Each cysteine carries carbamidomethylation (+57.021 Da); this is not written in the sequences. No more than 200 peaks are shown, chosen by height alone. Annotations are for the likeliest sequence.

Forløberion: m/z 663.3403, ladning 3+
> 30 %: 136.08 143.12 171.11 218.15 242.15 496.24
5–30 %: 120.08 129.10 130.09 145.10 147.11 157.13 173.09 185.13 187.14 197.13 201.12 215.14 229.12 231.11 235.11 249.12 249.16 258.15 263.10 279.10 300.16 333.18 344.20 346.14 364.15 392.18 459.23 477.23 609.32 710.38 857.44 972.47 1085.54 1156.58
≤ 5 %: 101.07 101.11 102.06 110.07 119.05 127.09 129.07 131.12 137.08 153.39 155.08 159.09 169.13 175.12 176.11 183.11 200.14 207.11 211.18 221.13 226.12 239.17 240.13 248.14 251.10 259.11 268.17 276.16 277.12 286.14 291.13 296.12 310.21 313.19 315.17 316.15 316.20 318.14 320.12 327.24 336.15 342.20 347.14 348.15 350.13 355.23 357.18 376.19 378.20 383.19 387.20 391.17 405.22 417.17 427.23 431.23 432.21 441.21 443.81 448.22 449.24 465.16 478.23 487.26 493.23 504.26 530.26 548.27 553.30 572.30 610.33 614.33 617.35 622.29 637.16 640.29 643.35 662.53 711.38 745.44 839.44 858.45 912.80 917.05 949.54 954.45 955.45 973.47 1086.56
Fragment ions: y1 +K 147.11; y2 +E 276.16; y4 +LD 504.26; y5 +L 617.35; y6 +K 745.44; y8 +GF 949.54; b2 +TA 173.09; b3 +Y 336.15; b4 +I 449.24; y1-H2O 129.10; y1-NH3 130.09; y2-H2O 258.15; b2-H2O 155.08; b3-H2O 318.14; b4-H2O 431.23; a2 145.10; Imm-Q 101.07; Imm-K 101.11; Imm-E 102.06; Imm-F 120.08; Imm-Y 136.08; Imm-Y isotope 137.08
Best match: TAYIQFEADGFKLLDEK
Confidence: probable
Could also be: n/a
PTMs: none | Elemental formula: C92H138N20O29 | Explained intensity: 18% | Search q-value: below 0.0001 | Neutral mass: 1986.999 Da
Probably mixed in: GLALDFTIYDAK, charge 2, m/z 663.85; its peaks: b2 171.11; y2 218.15; b3 242.15; y3 333.18; b4 355.23; y4 496.24; y5 609.32; y6 710.38; y7 857.44; y8 972.47; y10 1156.58

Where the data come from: Recorded for this sample: material: cell pellet. The digest was prepared with trypsin. Instrument for these spectra: Q Exactive.